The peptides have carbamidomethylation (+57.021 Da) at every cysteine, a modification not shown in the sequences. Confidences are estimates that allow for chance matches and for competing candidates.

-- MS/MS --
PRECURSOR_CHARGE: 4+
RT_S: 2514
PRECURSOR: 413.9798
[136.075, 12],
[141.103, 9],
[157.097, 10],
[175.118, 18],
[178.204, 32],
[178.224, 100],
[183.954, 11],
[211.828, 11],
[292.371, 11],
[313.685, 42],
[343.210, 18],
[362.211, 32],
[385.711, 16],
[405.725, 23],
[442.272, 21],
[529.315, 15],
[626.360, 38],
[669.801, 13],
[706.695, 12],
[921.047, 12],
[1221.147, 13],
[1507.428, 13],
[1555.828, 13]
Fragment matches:
175.118	y1
313.685	y5++
362.211	y6++
405.725	y7++
529.315	y4
626.360	y5
Shortlist:
* GK(gg)SETILSPPPEKR | 90%
Mods: a diglycine remnant of ubiquitin on K2 | Molecular formula: C71H121N21O24 | Calculated mass: 1651.8893 Da | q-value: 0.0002

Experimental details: The sample derives from Homo sapiens. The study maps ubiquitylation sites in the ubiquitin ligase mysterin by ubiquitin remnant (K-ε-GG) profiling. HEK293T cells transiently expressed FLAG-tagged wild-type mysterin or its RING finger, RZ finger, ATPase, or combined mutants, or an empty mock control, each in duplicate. Conditions of this sample: strain: HEK293T; material: cells; extract: K-ε-GG ubiquitin remnant peptide enrichment. For digestion, trypsin was used. How were the spectra acquired? On Orbitrap Fusion Lumos, using HCD.